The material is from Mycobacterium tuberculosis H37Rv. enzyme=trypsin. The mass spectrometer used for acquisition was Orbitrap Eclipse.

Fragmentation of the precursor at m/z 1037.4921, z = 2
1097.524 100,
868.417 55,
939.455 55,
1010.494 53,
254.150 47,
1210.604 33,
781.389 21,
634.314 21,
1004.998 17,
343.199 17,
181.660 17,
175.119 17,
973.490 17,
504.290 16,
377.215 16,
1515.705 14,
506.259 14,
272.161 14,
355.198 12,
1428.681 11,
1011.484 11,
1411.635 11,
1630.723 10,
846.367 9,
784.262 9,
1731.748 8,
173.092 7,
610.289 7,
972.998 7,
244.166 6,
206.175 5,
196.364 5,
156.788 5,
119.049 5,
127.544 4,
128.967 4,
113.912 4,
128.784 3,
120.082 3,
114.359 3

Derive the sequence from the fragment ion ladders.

The precursor appears at m/z 1037.4921 with charge 2+; its neutral mass is 2072.970 Da.

y series, C-terminal end first, starting from the mass of water plus a proton (19.018):
y1 175.119: +156.101 = R
y3 377.215: +202.096 = a gap (could be A + M, or T + T, in either order)
y4 506.259: +129.044 = E
y5 634.314: +128.055 = Q
y6 781.389: +147.075 = F
y7 868.417: +87.028 = S
y8 939.455: +71.038 = A
y9 1010.494: +71.039 = A
y10 1097.524: +87.030 = S
y11 1210.604: +113.080 = L/I
y? 1428.681: +218.077 = a gap (could be A + M(+15.99), or M + S, in either order)
y? 1515.705: +87.024 = S
y? 1630.723: +115.018 = D
From the final y ion to the whole peptide (MH+): 443.25 = a gap, left open

Start at 1.007 (a proton) and follow the b series from the N-terminus:
b? 272.161: +271.154 = a gap, left open
b? 343.199: +71.038 = A

b 343.199 plus y 1630.723 differs from the neutral mass plus two protons by 101.06 = T

That gives [271.154 Da]ATDS[218.077 Da]LSAASFQE[202.096 Da]R; these steps do not settle the rest. Mass does not tell L from I, so L stands for either.

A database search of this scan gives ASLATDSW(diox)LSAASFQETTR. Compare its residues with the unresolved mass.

Gap 271.154 -> ASL (271.153)
Gap 218.077 -> W(diox) (218.069)
Gap 202.096 -> TT (202.095)
Peptide mass: 2072.965 Da (calculated).

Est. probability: 90%
Labelled peaks:
175.119	y1
377.215	y3
506.259	y4
634.314	y5
781.389	y6
868.417	y7
939.455	y8
1010.494	y9
1097.524	y10
1210.604	y11
1428.681	y12
1515.705	y13
1630.723	y14
272.161	b3
343.199	b4
1411.635	y12-NH3
254.150	b3-H2O
846.367	b8-H2O
244.166	a3
173.092	internal-AT
120.082	F immonium